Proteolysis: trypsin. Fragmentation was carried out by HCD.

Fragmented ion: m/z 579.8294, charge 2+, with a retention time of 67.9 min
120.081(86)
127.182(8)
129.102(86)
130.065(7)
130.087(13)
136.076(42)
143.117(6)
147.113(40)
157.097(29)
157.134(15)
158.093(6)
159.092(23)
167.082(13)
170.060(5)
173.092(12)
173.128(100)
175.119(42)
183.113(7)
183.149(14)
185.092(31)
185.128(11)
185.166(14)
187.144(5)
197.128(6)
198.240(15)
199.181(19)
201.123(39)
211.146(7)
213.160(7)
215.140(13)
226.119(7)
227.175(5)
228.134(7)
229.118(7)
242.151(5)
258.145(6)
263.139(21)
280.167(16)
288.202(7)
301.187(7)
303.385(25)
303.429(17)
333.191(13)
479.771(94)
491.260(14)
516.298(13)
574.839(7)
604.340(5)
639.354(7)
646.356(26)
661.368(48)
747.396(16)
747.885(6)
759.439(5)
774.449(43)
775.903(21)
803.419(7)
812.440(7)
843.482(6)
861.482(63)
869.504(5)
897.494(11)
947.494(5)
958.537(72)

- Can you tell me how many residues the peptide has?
  11 amino acid residues.

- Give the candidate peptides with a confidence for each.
    SIPSLGLGTWK (very strong)

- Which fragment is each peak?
  147.113 = y1 +K; 333.191 = y2 +W; 491.260 = y4 +GT; 604.340 = y5 +L; 661.368 = y6 +G; 774.449 = y7 +L; 861.482 = y8 +S; 958.537 = y9 +P; 479.771 = y9(2+); 201.123 = b2 +SI; 129.102 = y1-18; 130.087 = y1-17; 183.113 = b2-18; 280.167 = b3-18; 173.128 = a2; 157.097 = internal PS-28; 167.082 = internal PS-18; 183.149 = internal IP-28; 185.092 = internal PS; 211.146 = internal IP; 228.134 = internal GLG; 258.145 = internal SLG; 159.092 = Imm-W

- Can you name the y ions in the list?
  y1, y2, y4, y5, y6, y7, y8 and y9.

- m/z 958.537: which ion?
  That peak, m/z 958.537, is y9: the last 9 residues (PSLGLGTWK), charge 1+.

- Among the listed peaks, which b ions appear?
  b2.

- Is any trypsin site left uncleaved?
  It has none.